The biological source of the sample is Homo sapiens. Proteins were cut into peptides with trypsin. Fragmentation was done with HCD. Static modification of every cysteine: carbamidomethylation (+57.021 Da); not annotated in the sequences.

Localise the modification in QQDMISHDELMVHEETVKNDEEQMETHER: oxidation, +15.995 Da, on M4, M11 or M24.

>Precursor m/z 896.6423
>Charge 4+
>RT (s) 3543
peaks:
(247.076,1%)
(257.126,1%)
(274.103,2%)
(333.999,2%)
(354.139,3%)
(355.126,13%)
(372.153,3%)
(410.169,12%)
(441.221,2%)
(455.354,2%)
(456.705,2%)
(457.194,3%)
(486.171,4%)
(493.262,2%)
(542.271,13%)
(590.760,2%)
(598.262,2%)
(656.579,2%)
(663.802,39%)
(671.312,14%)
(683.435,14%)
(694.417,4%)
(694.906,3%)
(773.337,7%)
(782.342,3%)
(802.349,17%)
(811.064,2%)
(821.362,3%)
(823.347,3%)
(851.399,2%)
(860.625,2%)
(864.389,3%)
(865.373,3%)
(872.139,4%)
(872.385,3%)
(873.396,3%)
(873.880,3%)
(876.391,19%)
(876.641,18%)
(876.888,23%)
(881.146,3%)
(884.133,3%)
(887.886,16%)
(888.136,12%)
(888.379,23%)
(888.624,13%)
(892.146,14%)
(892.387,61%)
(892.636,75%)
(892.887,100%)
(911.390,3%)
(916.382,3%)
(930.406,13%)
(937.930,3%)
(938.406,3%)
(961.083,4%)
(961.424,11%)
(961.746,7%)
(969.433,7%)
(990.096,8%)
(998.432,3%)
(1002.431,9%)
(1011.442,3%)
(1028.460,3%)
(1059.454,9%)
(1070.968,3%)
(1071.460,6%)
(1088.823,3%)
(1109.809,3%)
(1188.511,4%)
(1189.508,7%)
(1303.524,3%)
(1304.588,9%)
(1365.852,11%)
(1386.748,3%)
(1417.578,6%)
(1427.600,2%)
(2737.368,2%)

On the basis of y(23)+++ at 961.083 and y(24)+++ at 990.096, the site that fits is M11, not M4. y(6)+ at 802.349, y(7)+ at 930.406 and y(8)+ at 1059.454: consistent with M11, not with M24. The site turns out to be M11: QQDMISHDELM[Oxidation]VHEETVKNDEEQMETHER.

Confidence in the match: high, 98%
Matched peaks: 257.126 b(2)+ | 354.139 b(3)-H2O+ | 355.126 b(3)-NH3+ | 372.153 b(3)+ | 441.221 y(3)+ | 456.705 y(7)-H2O++ | 457.194 y(7)-NH3++ | 486.171 b(4)-NH3+ | 542.271 y(4)+ | 590.760 b(10)-NH3++ | 598.262 b(5)-H2O+ | 671.312 y(5)+ | 773.337 y(12)++ | 782.342 b(13)-NH3++ | 802.349 y(6)+ | 823.347 b(7)-NH3+ | 864.389 y(14)-H2O++ | 873.396 y(14)++ | 892.146 precursor-H2O++++ | 892.387 precursor-NH3++++ | 892.636 precursor-NH3++++ isotope | 892.887 precursor-NH3++++ 2nd isotope | 911.390 b(15)-NH3++ | 930.406 y(7)+ | 937.930 y(15)++ | 961.083 y(23)+++ | 961.424 b(16)-H2O++ | 990.096 y(24)+++ | 1002.431 y(16)++ | 1011.442 b(17)-NH3++ | 1059.454 y(8)+ | 1070.968 y(17)++ | 1071.460 y(26)+++ | 1109.809 y(27)+++ | 1188.511 y(9)+ | 1189.508 b(20)-H2O++ | 1303.524 y(10)+ | 1417.578 y(11)+